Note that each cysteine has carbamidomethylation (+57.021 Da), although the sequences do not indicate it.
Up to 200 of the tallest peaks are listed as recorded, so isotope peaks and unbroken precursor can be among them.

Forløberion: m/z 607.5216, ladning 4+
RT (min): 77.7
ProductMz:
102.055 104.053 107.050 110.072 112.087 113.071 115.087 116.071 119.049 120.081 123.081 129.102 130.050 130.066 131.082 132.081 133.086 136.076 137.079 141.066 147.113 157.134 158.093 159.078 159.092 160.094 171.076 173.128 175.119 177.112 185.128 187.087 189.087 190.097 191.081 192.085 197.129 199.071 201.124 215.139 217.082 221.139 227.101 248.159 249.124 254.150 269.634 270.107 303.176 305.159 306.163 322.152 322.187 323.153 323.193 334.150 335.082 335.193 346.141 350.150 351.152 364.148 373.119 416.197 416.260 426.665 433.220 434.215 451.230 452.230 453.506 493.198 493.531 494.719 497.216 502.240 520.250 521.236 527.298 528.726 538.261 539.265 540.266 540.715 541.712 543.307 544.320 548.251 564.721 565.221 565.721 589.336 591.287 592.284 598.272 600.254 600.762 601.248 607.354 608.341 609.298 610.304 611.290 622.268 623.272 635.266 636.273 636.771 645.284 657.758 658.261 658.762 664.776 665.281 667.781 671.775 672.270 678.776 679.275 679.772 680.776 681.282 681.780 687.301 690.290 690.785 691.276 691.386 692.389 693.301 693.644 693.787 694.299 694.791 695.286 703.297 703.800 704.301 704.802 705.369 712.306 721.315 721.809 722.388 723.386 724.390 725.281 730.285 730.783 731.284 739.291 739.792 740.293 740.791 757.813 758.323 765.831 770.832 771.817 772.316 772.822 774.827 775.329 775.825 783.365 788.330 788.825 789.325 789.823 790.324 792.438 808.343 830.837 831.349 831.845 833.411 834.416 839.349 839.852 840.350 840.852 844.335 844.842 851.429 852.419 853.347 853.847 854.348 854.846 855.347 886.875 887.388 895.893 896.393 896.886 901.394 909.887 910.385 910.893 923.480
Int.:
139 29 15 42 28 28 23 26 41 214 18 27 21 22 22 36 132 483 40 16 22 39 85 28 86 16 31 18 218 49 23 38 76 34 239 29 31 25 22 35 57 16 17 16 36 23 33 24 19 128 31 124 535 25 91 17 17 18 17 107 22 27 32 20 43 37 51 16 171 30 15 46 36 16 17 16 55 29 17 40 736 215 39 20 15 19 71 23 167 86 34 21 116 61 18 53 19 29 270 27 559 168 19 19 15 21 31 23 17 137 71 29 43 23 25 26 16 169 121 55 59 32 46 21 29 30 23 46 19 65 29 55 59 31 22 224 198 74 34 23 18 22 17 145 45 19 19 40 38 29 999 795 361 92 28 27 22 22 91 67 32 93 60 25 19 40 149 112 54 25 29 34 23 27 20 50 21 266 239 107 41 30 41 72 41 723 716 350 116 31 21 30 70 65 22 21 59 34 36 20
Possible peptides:
1. YWFESLAGIPCDVEIASEFR + a calcium ion in place of two protons (+37.947 Da) (site open) (confidence 90%)
Neutral mass: 2426.057 Da
Labelled peaks:
mz,ion
175.119,y1
322.187,y2
451.230,y3
538.261,y4
269.634,y4++
609.298,y5
722.388,y6
851.429,y7
680.776,y11++
765.831,y13++
350.150,b2
497.216,b3
158.093,y1-NH3
305.159,y2-NH3
433.220,y3-H2O
520.250,y4-H2O
521.236,y4-NH3
591.287,y5-H2O
833.411,y7-H2O
671.775,y11-H2O++
322.152,a2
131.082,internal AS-CO
141.066,internal AS-H2O
157.134,internal LA-CO
159.078,internal AS
173.128,internal SL-CO
185.128,internal LA
189.087,internal ES-CO
199.071,internal ES-H2O
201.124,internal SL
217.082,internal ES
346.141,internal FES-H2O
364.148,internal FES
102.055,E immonium
112.087,R-NH3 immonium
120.081,F immonium
136.076,Y immonium
159.092,W immonium
137.079,Y immonium isotope
160.094,W immonium isotope
306.163,y2-NH3 isotope
323.153,a2 isotope
323.193,y2 isotope
351.152,b2 isotope
452.230,y3 isotope
539.265,y4 isotope
540.266,y4 2nd isotope
610.304,y5 isotope
681.282,y11++ isotope
681.780,y11++ 2nd isotope
723.386,y6 isotope
724.390,y6 2nd isotope
834.416,y7-H2O isotope

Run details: The protein sample was treated with trypsin for digestion. These are HCD spectra acquired on Q Exactive HF.